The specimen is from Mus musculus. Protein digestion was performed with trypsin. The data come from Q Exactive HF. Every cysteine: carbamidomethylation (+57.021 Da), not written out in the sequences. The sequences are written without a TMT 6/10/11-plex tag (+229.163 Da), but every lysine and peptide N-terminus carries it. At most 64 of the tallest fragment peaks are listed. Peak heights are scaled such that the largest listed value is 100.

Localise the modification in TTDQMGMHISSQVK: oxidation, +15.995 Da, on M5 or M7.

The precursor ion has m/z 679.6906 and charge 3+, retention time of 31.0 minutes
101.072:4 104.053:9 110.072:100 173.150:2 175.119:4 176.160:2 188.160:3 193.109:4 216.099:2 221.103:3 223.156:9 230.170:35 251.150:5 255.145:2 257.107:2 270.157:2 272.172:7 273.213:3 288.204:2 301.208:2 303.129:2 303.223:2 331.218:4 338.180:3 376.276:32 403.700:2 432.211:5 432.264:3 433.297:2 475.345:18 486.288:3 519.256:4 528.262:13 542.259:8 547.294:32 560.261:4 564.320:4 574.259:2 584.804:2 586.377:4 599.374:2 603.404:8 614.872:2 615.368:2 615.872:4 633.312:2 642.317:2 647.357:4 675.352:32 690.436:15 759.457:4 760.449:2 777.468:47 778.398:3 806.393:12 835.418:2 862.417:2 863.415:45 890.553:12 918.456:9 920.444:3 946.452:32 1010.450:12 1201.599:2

b5 at 806.393 and b6 at 863.415: consistent with M7, not with M5. The position is M7, as in TTDQMGM(ox)HISSQVK.

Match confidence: 0.99
Fragment matches: 101.072 [imm(Q)], 104.053 [imm(M)], 110.072 [imm(H)], 216.099 [int(SQ)], 223.156 [int(HI-CO)], 230.170 [intact tag], 251.150 [int(HI)], 303.129 [int(SSQ)], 303.223 [a1], 331.218 [b1], 338.180 [int(HIS)], 376.276 [y1], 432.264 [b2], 475.345 [y2], 547.294 [b3], 574.259 [b8++], 586.377 [y3-NH3], 603.404 [y3], 647.357 [a4], 675.352 [b4], 690.436 [y4], 759.457 [y5-H2O], 760.449 [y5-NH3], 777.468 [y5], 778.398 [a5], 806.393 [b5], 835.418 [a6], 863.415 [b6], 890.553 [y6], 946.452 [b7-CH4SO], 1010.450 [b7]